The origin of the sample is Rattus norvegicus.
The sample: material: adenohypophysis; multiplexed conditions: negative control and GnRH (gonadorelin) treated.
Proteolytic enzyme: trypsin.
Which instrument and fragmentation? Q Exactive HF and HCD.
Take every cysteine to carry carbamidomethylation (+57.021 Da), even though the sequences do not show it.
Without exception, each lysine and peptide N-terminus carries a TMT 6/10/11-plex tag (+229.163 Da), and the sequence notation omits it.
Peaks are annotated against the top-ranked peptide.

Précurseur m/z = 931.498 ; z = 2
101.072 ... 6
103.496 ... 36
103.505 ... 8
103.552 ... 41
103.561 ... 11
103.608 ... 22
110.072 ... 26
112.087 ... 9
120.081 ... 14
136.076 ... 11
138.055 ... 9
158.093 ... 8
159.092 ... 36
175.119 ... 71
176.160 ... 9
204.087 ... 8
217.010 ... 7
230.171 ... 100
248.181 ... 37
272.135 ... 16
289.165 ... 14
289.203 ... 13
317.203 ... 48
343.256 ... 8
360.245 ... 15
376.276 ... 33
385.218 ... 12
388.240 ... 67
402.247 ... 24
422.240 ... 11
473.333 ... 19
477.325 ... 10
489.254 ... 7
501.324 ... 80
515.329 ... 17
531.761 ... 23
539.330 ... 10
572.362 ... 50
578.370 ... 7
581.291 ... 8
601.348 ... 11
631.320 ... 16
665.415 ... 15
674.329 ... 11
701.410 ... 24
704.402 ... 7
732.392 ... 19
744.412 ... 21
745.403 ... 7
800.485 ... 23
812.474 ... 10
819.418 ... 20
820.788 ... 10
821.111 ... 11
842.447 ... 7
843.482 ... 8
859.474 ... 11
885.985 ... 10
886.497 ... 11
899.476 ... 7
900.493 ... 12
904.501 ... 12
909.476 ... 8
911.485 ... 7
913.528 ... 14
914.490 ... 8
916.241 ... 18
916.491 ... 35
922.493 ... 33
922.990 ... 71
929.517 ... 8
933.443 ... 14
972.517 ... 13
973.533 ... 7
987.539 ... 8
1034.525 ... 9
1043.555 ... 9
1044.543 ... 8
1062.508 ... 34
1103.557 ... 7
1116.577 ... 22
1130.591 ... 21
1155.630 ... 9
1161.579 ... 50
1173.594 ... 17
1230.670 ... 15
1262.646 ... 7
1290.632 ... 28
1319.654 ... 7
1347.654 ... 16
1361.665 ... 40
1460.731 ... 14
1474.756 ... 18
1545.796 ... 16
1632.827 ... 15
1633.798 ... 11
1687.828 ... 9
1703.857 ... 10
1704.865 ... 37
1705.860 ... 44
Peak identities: 175.119 (y1) | 289.165 (y2) | 402.247 (y3) | 515.329 (y4) | 701.410 (y5) | 800.485 (y6) | 929.517 (y7) | 1043.555 (y8) | 1130.591 (y9) | 1290.632 (y10) | 1361.665 (y11) | 1474.756 (y12) | 1545.796 (y13) | 317.203 (b1) | 388.240 (b2) | 501.324 (b3) | 572.362 (b4) | 732.392 (b5) | 819.418 (b6) | 1062.508 (b8) | 1161.579 (b9) | 1347.654 (b10) | 1460.731 (b11) | 158.093 (y1-NH3) | 272.135 (y2-NH3) | 385.218 (y3-NH3) | 289.203 (a1) | 360.245 (a2) | 473.333 (a3) | 704.402 (a5) | 922.493 (prec-H2O 2+) | 922.990 (prec-NH3 2+) | 112.087 (Imm-R-NH3) | 159.092 (Imm-W) | 230.171 (tag ion)
Shortlist:
  SALACSNEVWILNR	high, 99%
Mods: only the fixed ones; Elemental formula: C78[13C]4H133N22[15N]O24S; Matched intensity: 54%; Cleavages seen: 13 of 13; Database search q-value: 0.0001; Protein match: Aminopeptidase N (Anpep, P15684); Protein positions: 829-842; Measured neutral mass: 1860.981 Da; Stretches of unproven order: none